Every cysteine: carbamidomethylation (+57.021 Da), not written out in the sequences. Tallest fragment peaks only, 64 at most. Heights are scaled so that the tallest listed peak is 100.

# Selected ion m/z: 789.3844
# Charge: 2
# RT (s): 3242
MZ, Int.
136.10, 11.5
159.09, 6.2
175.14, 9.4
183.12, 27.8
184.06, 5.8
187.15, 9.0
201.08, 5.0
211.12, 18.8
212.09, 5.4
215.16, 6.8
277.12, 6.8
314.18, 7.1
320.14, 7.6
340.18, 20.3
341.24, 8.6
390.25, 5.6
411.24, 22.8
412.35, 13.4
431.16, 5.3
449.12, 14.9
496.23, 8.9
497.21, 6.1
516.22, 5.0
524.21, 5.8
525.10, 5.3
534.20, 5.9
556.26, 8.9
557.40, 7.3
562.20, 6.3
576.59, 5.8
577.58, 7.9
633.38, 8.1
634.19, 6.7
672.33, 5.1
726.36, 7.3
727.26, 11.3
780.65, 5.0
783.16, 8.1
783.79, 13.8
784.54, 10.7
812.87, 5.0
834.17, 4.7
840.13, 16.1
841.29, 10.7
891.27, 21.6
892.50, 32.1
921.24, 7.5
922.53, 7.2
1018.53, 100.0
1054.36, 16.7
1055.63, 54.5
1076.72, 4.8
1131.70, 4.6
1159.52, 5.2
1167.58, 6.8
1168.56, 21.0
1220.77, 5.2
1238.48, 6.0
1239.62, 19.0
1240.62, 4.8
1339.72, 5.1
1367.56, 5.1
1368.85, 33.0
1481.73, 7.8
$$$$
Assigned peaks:
ion	m/z
y1+ +R	175.14
y4+ +YFA	556.26
y7+ +GYD	891.27
y8+ +Y	1054.36
y10+ +AL	1238.48
y11+ +E	1367.56
b2+ +PL	211.12
b3+ +E	340.18
b4+ +A	411.24
b5+ +L	524.21
b7-H2O+	726.36
a2+	183.12
a5+	496.23
imm Y	136.10
Likeliest peptide: PLEALYGYDYFAR (0.99)
Modified residues: none; Elemental formula: C76H104N16O21; Monoisotopic mass: 1576.7562 Da; Intensity explained: 25%; Bond coverage: 7 of 12; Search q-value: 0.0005; Observed mass: 1576.754 Da; Stretches of unproven order: P1-L2, G7-D9, Y10-A12

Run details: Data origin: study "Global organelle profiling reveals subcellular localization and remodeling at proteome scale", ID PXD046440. Organisms in this study: Homo sapiens and Human coronavirus OC43. Sample details: strain: HEK293; material: cells. Peptides were produced with trypsin as the protease. Run on Orbitrap Fusion Lumos, fragmented with HCD. The fragment scans are low resolution (about ±0.5 m/z).